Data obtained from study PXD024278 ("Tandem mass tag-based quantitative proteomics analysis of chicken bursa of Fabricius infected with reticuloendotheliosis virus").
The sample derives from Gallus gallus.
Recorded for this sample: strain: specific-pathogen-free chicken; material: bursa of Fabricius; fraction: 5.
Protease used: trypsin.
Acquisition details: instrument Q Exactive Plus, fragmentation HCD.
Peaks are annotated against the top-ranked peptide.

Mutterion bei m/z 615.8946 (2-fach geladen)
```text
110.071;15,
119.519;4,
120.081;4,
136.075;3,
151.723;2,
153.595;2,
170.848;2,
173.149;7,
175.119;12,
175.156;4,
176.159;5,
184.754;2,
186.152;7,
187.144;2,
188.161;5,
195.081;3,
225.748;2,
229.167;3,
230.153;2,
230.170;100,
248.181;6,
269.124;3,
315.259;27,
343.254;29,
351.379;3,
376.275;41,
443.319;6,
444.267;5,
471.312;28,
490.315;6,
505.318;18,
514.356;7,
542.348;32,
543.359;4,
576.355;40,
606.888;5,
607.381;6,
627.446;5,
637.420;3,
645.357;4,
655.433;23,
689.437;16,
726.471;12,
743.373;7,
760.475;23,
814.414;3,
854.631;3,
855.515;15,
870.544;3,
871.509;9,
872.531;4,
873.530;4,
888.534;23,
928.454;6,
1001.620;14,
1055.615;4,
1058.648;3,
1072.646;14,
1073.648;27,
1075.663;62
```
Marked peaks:
- 230.170: intact tag
- 315.259: a1
- 343.254: b1
- 376.275: y1
- 443.319: a2
- 471.312: b2
- 505.318: y2
- 514.356: a3
- 542.348: b3
- 576.355: y3
- 606.888: prec-H2O(2+)
- 607.381: prec-NH3(2+)
- 637.420: b4-H2O
- 655.433: b4
- 689.437: y4
- 726.471: b5
- 760.475: y5
- 855.515: b6
- 871.509: y6-NH3
- 888.534: y6
Top candidate: (tmt)-LQAIAEK(tmt) (near certain, 99%)
Molecular formula: C50[13C]8H101N11[15N]2O15
Matched intensity: 63%
Backbone bonds with an ion: 6 of 6
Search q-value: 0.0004
Observed mass: 1229.775 Da
Order taken from the database: none